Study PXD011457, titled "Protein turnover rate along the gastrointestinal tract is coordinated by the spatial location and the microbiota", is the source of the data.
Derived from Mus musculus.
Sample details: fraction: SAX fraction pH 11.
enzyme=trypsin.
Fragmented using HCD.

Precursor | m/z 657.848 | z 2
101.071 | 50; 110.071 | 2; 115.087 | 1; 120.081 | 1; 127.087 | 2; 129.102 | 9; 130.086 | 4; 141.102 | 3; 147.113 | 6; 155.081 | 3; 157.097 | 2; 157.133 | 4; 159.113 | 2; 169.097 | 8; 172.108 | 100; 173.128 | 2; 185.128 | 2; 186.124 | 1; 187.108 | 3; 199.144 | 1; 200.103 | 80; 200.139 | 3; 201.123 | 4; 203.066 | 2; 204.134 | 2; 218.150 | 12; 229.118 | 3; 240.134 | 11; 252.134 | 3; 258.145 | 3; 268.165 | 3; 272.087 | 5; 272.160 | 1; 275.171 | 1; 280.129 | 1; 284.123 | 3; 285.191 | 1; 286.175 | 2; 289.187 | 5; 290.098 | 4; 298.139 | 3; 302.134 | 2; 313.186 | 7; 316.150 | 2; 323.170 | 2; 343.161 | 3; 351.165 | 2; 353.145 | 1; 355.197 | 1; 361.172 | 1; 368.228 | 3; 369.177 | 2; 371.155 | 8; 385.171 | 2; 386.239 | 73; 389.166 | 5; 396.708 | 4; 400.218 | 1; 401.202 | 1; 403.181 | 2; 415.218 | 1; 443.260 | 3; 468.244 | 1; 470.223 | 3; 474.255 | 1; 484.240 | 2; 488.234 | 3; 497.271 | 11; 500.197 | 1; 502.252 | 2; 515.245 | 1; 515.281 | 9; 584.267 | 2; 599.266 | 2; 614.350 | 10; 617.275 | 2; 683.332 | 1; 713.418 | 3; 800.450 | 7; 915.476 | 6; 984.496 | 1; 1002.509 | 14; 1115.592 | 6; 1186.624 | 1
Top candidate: [Carbamidomethyl]-AAISDSVVEPAAK
Conf.: 90%
Mods: carbamidomethylation on the N-terminus
Explained intensity: 88%
Cleavages seen: 12 of 12
Source protein: Villin-1 (Vil1, Q62468)
Protein positions: 238-250
Stretches of unproven order: none
Fragment matches: 101.07 -> a1, 129.10 -> y1-H2O, 130.09 -> y1-NH3, 141.10 -> int PA-CO, 147.11 -> y1, 157.13 -> int AI-CO, 159.11 -> int SV-CO, 169.10 -> int PA, 172.11 -> a2, 185.13 -> int AI, 187.11 -> int SV, 199.14 -> int VV, 200.10 -> b2, 200.14 -> y2-H2O, 201.12 -> y2-NH3, 203.07 -> int SD, 218.15 -> y2, 229.12 -> int VE, 240.13 -> int PAA, 268.17 -> int SVV-H2O, 272.09 -> int SDS-H2O, 272.16 -> y3-NH3, 280.13 -> int EPA-H2O, 284.12 -> int DSV-H2O, 285.19 -> a3, 286.18 -> int SVV, 289.19 -> y3, 290.10 -> int SDS, 298.14 -> int EPA, 302.13 -> int DSV, 313.19 -> b3, 316.15 -> int ISD, 368.23 -> y4-H2O, 369.18 -> int EPAA, 386.24 -> y4, 389.17 -> int SDSV, 400.22 -> b4, 401.20 -> int DSVV, 403.18 -> int ISDS, 415.22 -> int SVVE, 497.27 -> y5-H2O, 515.25 -> b5, 515.28 -> y5, 584.27 -> b6-H2O, 614.35 -> y6, 683.33 -> b7-H2O, 713.42 -> y7, 800.45 -> y8, 915.48 -> y9, 984.50 -> y10-H2O, 1002.51 -> y10, 1115.59 -> y11, 1186.62 -> y12